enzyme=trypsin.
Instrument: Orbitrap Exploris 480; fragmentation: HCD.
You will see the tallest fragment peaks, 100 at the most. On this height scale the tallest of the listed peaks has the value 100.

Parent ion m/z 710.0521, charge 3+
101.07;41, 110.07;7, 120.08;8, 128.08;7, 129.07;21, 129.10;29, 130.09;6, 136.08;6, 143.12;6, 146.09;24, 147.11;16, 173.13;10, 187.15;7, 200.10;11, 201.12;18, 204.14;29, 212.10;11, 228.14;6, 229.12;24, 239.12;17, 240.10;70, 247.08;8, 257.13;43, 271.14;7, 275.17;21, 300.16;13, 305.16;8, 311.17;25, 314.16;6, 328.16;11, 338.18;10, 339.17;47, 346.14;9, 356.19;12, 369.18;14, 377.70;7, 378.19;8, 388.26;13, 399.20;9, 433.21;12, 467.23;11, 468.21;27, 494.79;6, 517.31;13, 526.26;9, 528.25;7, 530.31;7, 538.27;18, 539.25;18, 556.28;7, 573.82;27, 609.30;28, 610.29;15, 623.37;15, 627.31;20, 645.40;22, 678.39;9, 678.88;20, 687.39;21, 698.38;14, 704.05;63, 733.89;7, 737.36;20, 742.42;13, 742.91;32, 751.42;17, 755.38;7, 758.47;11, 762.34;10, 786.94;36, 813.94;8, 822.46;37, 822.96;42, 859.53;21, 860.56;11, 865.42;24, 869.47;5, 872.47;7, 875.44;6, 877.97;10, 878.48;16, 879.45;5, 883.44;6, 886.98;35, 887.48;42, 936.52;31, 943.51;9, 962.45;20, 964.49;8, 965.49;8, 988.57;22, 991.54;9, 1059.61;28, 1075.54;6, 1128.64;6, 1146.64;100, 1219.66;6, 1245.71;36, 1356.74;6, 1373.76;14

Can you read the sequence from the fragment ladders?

Precursor m/z = 710.0521, charge = 3+, neutral mass = 2127.134 Da.

The y ladder begins at 19.018 (water plus a proton) and is read from the C-terminus:
y1 147.11: +128.09 = K
y2 204.14: +57.03 = G
y3 275.17: +71.03 = A
y4 388.26: +113.09 = L/I
y6 645.40: +257.14 = a gap that may be E + K, or R + T (this step gives no order)
y7 758.47: +113.07 = L/I
y8 859.53: +101.06 = T
y9 988.57: +129.04 = E
y10 1059.61: +71.04 = A
y11 1146.64: +87.03 = S
y12 1245.71: +99.07 = V
y13 1373.76: +128.05 = Q
The last y ion falls 754.38 short of MH+, which corresponds to residues left unassigned

b series, read from the N-terminus, beginning at a proton (1.007):
b2 257.13: +256.12 = a gap consistent with Q + Q
b3 356.19: +99.06 = V
b5 556.28: +200.09 = a gap that may be A + E (this step gives no order)
b6 627.31: +71.03 = A
b7 755.38: +128.07 = Q

Reading, N- to C-terminus: [256.12]V[200.09]AQQVSAETL[257.14]LAGK (unresolved stretches are given as masses). Read L as L or I.

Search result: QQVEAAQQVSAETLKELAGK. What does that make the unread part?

- QQ: calculated 256.117, observed 256.12
- EA: calculated 200.080, observed 200.09
- KE: calculated 257.138, observed 257.14
Its calculated mass is 2127.117 Da, and the precursor gives 2127.134.

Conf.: almost certain
Annotation: 1146.64 -> y11 | 240.10 -> b2-NH3 | 704.05 -> p-H2O(3+) | 339.17 -> b3-NH3 | 257.13 -> b2 | 887.48 -> y17(2+) isotope | 822.96 -> y16(2+) isotope | 101.07 -> a1 | 822.46 -> y16(2+) | 786.94 -> y15(2+) | 1245.71 -> y12 | 886.98 -> y17(2+) | 742.91 -> y14-NH3(2+) | 936.52 -> y18(2+) | 129.10 -> y1-H2O | 204.14 -> y2 | 1059.61 -> y10 | 609.30 -> b6-H2O | 573.82 -> y11(2+) | 468.21 -> b4-NH3 | 865.42 -> b8-H2O | 229.12 -> int. VE | 988.57 -> y9 | 645.40 -> y6 | 129.07 -> int. AG | 859.53 -> y8 | 275.17 -> y3 | 687.39 -> y13(2+) | 627.31 -> b6 | 737.36 -> b7-H2O | 678.88 -> y13-NH3(2+) | 538.27 -> b5-H2O | 201.12 -> int. VE-CO | 539.25 -> b5-NH3 | 239.12 -> b2-H2O | 751.42 -> y14(2+) | 878.48 -> y17-H2O(2+) isotope | 147.11 -> y1 | 610.29 -> b6-NH3 | 1373.76 -> y13 | 300.16 -> int. VEA | 388.26 -> y4 | 742.42 -> y14-H2O(2+) | 356.19 -> b3 | 328.16 -> int. AQQ | 200.10 -> int. AQ | 467.23 -> b4-H2O | 758.47 -> y7 | 338.18 -> b3-H2O | 877.97 -> y17-H2O(2+) | 678.39 -> y13-H2O(2+) | 399.20 -> int. AAQQ | 991.54 -> y19-H2O(2+) | 813.94 -> y16-NH3(2+) | 965.49 -> b9-H2O isotope | 964.49 -> b9-H2O | 556.28 -> b5 | 530.31 -> y10(2+) | 271.14 -> int. AAQ | 755.38 -> b7 | 1356.74 -> y13-NH3 | 494.79 -> y9(2+) | 1128.64 -> y11-H2O | 130.09 -> y1-NH3 | 228.14 -> int. QV
Likely interfering peptide: MDVISISEDAAGGR [z=2] - 247.08 -> b2 | 346.14 -> b3 | 762.34 -> y8 | 962.45 -> y10 | 1075.54 -> y11